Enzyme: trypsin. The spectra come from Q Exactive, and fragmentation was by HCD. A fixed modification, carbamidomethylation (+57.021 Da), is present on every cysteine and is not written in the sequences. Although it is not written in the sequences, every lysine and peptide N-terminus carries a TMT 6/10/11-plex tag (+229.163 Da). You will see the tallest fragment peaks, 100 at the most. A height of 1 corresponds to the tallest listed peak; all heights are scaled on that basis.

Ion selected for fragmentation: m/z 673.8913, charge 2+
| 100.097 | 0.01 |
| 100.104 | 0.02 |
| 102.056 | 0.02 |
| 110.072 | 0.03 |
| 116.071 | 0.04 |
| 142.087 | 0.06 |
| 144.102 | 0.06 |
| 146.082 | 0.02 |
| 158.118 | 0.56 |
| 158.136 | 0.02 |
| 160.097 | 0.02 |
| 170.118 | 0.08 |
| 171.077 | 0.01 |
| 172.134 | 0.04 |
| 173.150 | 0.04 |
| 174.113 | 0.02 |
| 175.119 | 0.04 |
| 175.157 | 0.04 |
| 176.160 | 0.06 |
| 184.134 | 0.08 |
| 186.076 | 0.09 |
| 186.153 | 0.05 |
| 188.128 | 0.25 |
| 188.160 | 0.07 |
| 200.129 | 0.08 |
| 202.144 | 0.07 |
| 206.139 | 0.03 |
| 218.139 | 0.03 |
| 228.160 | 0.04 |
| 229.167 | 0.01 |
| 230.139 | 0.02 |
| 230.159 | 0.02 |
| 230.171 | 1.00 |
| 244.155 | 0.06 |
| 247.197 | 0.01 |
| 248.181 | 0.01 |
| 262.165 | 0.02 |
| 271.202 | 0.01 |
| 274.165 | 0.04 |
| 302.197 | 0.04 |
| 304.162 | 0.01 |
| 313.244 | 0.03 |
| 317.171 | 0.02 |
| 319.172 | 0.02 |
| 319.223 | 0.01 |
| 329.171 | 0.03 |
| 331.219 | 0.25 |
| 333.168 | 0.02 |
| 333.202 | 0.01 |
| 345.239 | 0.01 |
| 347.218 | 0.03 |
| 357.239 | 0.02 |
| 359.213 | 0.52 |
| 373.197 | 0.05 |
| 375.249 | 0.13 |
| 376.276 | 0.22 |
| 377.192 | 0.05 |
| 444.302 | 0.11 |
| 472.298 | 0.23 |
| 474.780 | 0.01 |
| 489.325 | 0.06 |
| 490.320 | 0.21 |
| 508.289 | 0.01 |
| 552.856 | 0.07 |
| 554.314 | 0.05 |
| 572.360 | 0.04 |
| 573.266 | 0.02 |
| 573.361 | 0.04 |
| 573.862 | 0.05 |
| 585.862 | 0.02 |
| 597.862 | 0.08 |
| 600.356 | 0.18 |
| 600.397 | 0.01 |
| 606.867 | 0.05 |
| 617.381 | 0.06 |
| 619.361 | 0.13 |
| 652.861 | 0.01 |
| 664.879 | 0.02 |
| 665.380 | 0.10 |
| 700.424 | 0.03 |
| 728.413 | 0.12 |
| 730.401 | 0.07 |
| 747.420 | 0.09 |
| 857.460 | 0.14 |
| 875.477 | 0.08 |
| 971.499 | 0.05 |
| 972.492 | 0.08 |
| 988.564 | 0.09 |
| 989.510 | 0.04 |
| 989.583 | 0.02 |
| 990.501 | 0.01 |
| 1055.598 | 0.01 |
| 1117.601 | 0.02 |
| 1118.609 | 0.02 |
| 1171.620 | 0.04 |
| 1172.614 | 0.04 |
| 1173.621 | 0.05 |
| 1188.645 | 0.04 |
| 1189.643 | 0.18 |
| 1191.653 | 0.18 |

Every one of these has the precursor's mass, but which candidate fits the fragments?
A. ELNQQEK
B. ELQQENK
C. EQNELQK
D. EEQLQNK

ELQQENK, choice B. Totals of matched b and y ions: 6 for A, 12 for B, 4 for C and 6 for D.

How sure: 99%
Interpreted peaks: imm. E = 102.056, intact tag = 230.171, a1 = 331.219, b1 = 359.213, y1 = 376.276, a2 = 444.302, b2 = 472.298, y2 = 490.320, a3 = 572.360, b3 = 600.356, y3 = 619.361, precursor-H2O²⁺ = 664.879, precursor-NH3²⁺ = 665.380, a4 = 700.424, b4 = 728.413, y4-NH3 = 730.401, y4 = 747.420, b5 = 857.460, y5 = 875.477, b6 = 971.499, y6 = 988.564